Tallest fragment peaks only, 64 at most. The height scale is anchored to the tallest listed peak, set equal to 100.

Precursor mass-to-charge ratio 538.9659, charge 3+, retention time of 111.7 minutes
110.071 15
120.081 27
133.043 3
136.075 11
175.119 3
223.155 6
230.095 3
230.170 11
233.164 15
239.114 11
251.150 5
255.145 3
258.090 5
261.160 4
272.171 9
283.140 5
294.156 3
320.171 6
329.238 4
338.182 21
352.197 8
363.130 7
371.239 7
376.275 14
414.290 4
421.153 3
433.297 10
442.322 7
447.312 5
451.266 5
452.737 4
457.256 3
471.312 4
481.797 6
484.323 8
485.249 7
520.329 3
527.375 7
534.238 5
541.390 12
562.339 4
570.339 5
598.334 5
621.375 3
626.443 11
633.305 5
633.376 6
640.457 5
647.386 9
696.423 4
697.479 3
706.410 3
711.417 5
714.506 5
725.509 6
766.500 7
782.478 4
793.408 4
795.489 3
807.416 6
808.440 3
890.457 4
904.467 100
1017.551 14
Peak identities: 110.071 imm. H; 120.081 imm. F; 133.043 imm. C(cam); 136.075 imm. Y; 175.119 y_1; 223.155 int. HI-CO; 230.095 int. PC(+57.02)-CO; 233.164 a_2; 239.114 int. TH; 251.150 int. HI; 255.145 y_2-NH3; 258.090 int. PC(+57.02); 261.160 b_2; 272.171 y_2; 320.171 int. VTH-H2O; 338.182 int. VTH; 352.197 int. THI; 371.239 y_3; 421.153 int. PC(+57.02)Y; 451.266 int. VTHI; 452.737 y_7++; 484.323 y_4; 485.249 int. FVTH; 534.238 int. IPC(+57.02)Y; 570.339 a_5; 598.334 b_5; 633.305 int. PC(+57.02)YLV; 647.386 y_5; 711.417 b_6; 807.416 y_6; 904.467 y_7; 1017.551 y_8
Sequences that fit:
  LFVTHIPC(+57.02)YLVPR (99%)
Modified residues: carbamidomethylation on C8
Molecular formula: C77H119N19O17S
Precursor mass error: +0.4 ppm
Intensity explained: 65%
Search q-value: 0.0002
Protein's organism: Felis catus
Stretches of unproven order: L1-F2, V3-H5

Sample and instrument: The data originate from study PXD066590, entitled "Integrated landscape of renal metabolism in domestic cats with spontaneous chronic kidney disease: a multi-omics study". Biological source: Felis catus. Recorded for this sample: material: kidney cortex. The sample was digested using trypsin. The peptides were measured on Orbitrap Fusion Lumos.